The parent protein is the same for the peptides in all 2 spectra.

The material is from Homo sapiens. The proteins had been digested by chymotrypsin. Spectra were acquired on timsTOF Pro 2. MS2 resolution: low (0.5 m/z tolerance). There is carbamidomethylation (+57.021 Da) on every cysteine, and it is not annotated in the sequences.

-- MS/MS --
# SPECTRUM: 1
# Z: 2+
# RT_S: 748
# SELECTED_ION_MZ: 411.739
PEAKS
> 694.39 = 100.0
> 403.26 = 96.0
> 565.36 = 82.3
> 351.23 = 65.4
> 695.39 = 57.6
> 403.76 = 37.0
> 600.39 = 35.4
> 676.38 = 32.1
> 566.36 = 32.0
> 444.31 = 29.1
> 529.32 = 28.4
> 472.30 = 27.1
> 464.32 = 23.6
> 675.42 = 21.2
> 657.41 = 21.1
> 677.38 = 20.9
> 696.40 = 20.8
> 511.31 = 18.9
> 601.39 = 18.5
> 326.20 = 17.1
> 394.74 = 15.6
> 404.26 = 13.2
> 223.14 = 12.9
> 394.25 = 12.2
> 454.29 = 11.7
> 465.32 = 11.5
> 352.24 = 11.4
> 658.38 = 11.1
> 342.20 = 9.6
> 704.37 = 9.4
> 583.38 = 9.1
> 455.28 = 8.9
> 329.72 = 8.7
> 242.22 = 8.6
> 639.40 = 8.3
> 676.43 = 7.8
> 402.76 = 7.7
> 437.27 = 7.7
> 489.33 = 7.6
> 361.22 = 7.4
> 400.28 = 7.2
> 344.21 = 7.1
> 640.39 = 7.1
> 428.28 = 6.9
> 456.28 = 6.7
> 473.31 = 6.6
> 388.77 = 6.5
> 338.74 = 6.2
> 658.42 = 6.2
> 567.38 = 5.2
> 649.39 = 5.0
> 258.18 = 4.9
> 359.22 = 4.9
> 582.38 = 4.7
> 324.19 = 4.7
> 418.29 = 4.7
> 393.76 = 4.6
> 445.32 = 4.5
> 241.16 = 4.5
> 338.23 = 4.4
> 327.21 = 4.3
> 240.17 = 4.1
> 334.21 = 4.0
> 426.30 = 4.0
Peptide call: KETIKGF
Confidence in the match: confident, 99%
Fragment ions: 223.14: y_2; 240.17: b_2-H2O; 241.16: b_2-NH3; 258.18: b_2; 334.21: y_3-NH3; 342.20: b_3-NH3; 351.23: y_3; 352.24: y_3 isotope; 359.22: b_3; 444.31: a_4; 454.29: b_4-H2O; 464.32: y_4; 472.30: b_4; 473.31: b_4 isotope; 565.36: y_5; 566.36: y_5 isotope; 582.38: b_5-H2O; 583.38: b_5-NH3; 600.39: b_5; 601.39: b_5 isotope; 639.40: b_6-H2O; 657.41: b_6; 658.38: b_6 isotope; 694.39: y_6; 695.39: y_6 isotope

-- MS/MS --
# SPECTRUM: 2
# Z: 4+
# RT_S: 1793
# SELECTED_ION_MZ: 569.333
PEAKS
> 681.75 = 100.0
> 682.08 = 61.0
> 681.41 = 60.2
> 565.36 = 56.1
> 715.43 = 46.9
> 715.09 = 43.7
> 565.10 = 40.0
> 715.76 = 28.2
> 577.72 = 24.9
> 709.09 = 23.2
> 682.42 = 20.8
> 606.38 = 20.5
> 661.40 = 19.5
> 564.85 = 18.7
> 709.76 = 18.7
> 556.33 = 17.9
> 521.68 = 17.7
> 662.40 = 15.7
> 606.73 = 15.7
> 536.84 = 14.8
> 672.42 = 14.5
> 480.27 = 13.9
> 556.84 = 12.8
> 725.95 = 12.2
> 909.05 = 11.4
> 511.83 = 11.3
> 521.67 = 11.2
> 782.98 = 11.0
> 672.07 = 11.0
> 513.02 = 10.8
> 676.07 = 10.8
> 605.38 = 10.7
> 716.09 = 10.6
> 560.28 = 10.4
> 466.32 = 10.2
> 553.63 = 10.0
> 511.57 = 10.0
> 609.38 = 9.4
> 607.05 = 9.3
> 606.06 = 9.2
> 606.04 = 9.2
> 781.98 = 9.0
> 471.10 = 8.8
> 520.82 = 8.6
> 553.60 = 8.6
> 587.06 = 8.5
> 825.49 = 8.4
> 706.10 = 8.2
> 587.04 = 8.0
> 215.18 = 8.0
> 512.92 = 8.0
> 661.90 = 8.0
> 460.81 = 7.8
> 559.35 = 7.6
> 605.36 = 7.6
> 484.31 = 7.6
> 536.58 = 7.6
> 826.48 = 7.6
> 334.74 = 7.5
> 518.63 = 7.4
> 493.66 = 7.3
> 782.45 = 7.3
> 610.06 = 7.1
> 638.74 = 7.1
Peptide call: VRGQKVLDSGAPIKIPVGPETL
Confidence in the match: confident, 99%
Fragment ions: 215.18: y_2-H2O; 334.74: b_6²⁺; 520.82: b_10²⁺; 556.33: b_11²⁺; 565.10: precursor-H2O⁴⁺; 661.40: b_13²⁺; 681.75: b_20³⁺; 715.43: b_21³⁺; 781.98: b_15²⁺; 825.49: y_8

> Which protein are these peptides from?
ATP synthase F(1) complex subunit beta, mitochondrial (ATP5F1B, P06576).

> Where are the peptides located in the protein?
VRGQKVLDSGAPIKIPVGPETL (120-141), KETIKGF (485-491).

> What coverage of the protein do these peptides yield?
29 out of 529 residues (5%).